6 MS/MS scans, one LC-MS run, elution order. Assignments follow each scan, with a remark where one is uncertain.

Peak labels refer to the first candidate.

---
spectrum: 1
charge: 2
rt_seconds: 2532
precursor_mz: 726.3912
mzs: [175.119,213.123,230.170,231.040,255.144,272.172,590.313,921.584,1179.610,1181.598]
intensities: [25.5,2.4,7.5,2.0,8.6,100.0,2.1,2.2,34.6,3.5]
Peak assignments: y1+ = 175.119, whole tag = 230.170, y2-NH3+ = 255.144, y2+ = 272.172, b6++ = 590.313, b6+ = 1179.610
Assignment: (+229.16)-K(+229.16)C(+57.02)TESDPR isolated at M+1
ID confidence: moderate, 65%
Could also be: another sequence or form (very weak, 35%)

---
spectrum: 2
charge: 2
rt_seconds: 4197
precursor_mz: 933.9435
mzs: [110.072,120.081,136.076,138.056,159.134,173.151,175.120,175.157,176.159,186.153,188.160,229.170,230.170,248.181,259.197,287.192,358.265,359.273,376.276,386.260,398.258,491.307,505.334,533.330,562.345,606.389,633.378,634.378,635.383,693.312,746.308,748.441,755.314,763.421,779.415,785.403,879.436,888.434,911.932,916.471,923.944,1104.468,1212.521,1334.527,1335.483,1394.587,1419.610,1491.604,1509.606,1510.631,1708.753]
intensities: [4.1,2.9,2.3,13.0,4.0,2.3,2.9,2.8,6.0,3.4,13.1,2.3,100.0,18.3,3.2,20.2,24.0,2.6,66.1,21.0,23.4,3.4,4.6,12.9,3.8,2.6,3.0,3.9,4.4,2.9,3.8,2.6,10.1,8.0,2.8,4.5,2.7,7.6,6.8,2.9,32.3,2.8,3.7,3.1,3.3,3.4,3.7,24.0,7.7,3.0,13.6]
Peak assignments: immonium F = 120.081, whole tag = 230.170, a1+ = 259.197, b1+ = 287.192, a2+ = 358.265, y1+ = 376.276, b2+ = 386.260, y2+ = 491.307, a3+ = 505.334, b3+ = 533.330, y3+ = 562.345, y4+ = 633.378, b4+ = 634.378, b5+ = 763.421, y7+ = 1104.468, b11+ = 1491.604
Assignment: (+229.16)-GVFTEC(+57.02)C(+57.02)EAADK(+229.16) with a sodium ion in place of a proton (+21.982 Da); the site is not settled
ID confidence: strong, 90%
Source protein: Albumin (ALB, P49064)

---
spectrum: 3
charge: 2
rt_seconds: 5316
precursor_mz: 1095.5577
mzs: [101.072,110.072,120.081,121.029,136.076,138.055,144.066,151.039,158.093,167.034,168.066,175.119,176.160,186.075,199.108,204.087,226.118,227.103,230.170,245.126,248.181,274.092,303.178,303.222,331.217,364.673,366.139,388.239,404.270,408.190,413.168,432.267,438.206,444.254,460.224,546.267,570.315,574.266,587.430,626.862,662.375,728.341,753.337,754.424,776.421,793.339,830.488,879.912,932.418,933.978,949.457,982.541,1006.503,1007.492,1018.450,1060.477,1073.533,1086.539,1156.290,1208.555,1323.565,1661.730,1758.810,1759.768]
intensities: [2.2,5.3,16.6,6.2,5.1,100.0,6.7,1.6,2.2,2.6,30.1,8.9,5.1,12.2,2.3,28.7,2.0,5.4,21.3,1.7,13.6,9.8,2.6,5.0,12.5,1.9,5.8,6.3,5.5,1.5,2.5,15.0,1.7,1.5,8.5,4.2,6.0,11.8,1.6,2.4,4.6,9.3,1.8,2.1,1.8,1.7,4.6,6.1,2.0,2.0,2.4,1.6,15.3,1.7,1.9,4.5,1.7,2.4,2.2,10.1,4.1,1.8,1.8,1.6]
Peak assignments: immonium Q = 101.072, immonium F = 120.081, immonium Y = 136.076, y1-NH3+ = 158.093, y1+ = 175.119, whole tag = 230.170, y2-NH3+ = 245.126, a1+ = 303.222, b1+ = 331.217, a2+ = 404.270, y3-NH3+ = 408.190, b2+ = 432.267, b5+ = 754.424, y15++ = 879.912, b7+ = 982.541, precursor-H2O++ = 1086.539, y10+ = 1208.555, y11+ = 1323.565, y15+ = 1758.810
Assignment: (+229.16)-TTPPQLDSD(+14.02)GTYFVYSR
ID confidence: very weak, 30%
Could also be: another sequence or form (moderate, 70%)

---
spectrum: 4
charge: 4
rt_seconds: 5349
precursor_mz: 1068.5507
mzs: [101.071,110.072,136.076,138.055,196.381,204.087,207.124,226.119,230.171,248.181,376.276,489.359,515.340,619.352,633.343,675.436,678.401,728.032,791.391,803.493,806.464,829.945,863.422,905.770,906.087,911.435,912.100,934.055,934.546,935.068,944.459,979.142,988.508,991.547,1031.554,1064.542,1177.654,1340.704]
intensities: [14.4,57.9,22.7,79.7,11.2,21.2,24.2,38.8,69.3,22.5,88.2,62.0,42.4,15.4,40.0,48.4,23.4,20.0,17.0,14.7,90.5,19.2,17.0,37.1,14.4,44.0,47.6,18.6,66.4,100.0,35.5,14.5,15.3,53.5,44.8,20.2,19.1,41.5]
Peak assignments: immonium Q = 101.071, immonium H = 110.072, immonium Y = 136.076, internal-QP = 226.119, whole tag = 230.171, y1+ = 376.276, y2+ = 489.359, b3+ = 515.340, b9++ = 633.343, y3+ = 675.436, b4+ = 678.401, b19+++ = 791.391, y4+ = 803.493, b5+ = 806.464, b13++ = 829.945, b21+++ = 863.422, b23+++ = 911.435, y5+ = 934.546, b24+++ = 944.459, b16++ = 988.508, y6+ = 991.547, b7+ = 1031.554, y8+ = 1177.654, y9+ = 1340.704
Assignment: (+229.16)-TAIYQPQPHPQPAPYGHC(+57.02)VTDSGVVYSVGMQWLK(+229.16) isolated at M+1
ID confidence: very strong, 99%
Molecular formula: C189[13C]8H295N47[15N]2O53S2
Theoretical neutral mass: 4269.1545 Da
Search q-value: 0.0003
Source protein: Fibronectin (FN1, A0ABI7ZUC0)

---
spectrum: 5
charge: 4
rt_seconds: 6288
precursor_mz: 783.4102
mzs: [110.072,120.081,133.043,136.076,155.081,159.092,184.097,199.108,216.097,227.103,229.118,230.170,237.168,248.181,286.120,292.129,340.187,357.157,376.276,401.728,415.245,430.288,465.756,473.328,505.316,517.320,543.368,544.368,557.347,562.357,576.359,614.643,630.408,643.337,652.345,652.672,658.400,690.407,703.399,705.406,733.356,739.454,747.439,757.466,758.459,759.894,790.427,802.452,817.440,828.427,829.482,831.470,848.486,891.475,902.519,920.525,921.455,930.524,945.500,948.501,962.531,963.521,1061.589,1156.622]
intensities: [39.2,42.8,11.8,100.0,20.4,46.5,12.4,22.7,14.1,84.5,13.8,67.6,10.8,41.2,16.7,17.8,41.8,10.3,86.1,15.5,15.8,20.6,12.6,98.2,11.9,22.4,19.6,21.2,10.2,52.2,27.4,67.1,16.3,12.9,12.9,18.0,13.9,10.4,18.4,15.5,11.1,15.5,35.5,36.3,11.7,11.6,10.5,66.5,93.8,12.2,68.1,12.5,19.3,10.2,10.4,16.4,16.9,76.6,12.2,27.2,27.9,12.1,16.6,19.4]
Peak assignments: immonium C(cam) = 133.043, immonium Y = 136.076, immonium W = 159.092, whole tag = 230.170, y2++ = 237.168, internal-PGM = 286.120, internal-PGMA = 357.157, y1+ = 376.276, y6++ = 415.245, b2+ = 430.288, y2+ = 473.328, b3+ = 543.368, y3+ = 544.368, b4+ = 630.408, b5+ = 790.427, y6+ = 829.482, b6+ = 891.475, b7+ = 948.501, b8+ = 1061.589
Assignment: (+229.16)-VTISC(+57.02)TGIDSYVGWYQQIPGMAPK(+229.16) isolated at M+1
ID confidence: strong, 85%
Could also be: another sequence or form (very weak, 15%)
Molecular formula: C136[13C]8H223N31[15N]2O40S2
Theoretical neutral mass: 3128.6081 Da
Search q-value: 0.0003

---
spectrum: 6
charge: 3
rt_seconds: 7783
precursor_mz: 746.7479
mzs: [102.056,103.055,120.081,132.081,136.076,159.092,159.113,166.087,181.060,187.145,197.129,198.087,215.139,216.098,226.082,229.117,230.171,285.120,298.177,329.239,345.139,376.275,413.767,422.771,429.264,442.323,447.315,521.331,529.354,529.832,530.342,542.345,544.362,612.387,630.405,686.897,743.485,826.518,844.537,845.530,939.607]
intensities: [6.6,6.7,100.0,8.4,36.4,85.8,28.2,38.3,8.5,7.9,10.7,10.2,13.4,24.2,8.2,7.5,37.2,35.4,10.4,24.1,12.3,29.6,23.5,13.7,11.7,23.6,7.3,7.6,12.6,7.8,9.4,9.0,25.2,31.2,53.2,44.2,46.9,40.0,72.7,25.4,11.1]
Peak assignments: immonium E = 102.056, immonium F = 120.081, immonium W = 159.092, y1+ = 166.087, internal-TL-CO = 187.145, internal-TL-H2O = 197.129, internal-SQ-H2O = 198.087, internal-TL = 215.139, internal-SQ = 216.098, whole tag = 230.171, b1+ = 329.239, internal-TEN = 345.139, b2+ = 442.323, b3+ = 529.354, b4-H2O+ = 612.387, b4+ = 630.405, b5+ = 743.485, b6-H2O+ = 826.518, b6+ = 844.537, b7-H2O+ = 939.607
Assignment: (+229.16)-VLSTLTITENAWLSQSVF
ID confidence: strong, 90%
Molecular formula: C100[13C]4H165N22[15N]O31
Theoretical neutral mass: 2237.2146 Da
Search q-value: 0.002
Source protein: Ig-like domain-containing protein (A0ABI7Y275)

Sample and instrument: organism=Felis catus. Experimental condition: material: serum. The sample was digested using trypsin. The instrument in this experiment was Q Exactive.